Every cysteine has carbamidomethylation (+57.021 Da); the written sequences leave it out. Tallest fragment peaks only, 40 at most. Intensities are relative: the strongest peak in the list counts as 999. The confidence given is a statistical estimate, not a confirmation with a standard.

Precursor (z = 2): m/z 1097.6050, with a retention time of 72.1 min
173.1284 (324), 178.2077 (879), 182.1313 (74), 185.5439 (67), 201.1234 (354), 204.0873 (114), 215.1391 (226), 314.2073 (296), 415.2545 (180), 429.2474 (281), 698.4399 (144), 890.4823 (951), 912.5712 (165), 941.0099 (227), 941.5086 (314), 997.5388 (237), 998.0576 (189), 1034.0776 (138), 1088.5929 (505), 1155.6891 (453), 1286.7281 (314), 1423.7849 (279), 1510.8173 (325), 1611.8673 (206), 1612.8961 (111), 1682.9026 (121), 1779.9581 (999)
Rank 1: TVLTPATSHMGSVTIRIPANK [99%]
Elemental formula: C95H164N28O29S
Calculated monoisotopic mass: 2193.1940 Da
Bonds covered: 12 of 20
Stretches of unproven order: T1-V2, G11-V13, T14-I15, R16-I17, P18-K21
Peak annotations: 429.2474 -> y4 | 698.4399 -> y6 | 912.5712 -> y8 | 1155.6891 -> y11 | 1286.7281 -> y12 | 1423.7849 -> y13 | 1510.8173 -> y14 | 1611.8673 -> y15 | 1682.9026 -> y16 | 1779.9581 -> y17 | 890.4823 -> y17 2+ | 941.0099 -> y18 2+ | 997.5388 -> y19 2+ | 201.1234 -> b2 | 314.2073 -> b3 | 415.2545 -> b4 | 173.1284 -> a2 | 1088.5929 -> prec-H2O 2+ | 215.1391 -> int LT | 941.5086 -> y18 2+ M+1

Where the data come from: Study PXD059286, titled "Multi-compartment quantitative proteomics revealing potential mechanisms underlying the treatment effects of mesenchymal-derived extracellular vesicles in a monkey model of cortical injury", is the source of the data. The sample derives from Macaca mulatta. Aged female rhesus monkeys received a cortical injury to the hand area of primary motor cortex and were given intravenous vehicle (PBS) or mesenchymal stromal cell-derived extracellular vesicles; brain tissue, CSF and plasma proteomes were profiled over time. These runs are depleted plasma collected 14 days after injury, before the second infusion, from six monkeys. Experimental condition: material: depleted plasma; health: cortical injury of primary motor cortex; time: 14 days after injury (before second infusion). Protease: trypsin. MS instrument: Orbitrap Fusion Lumos | fragmentation: HCD.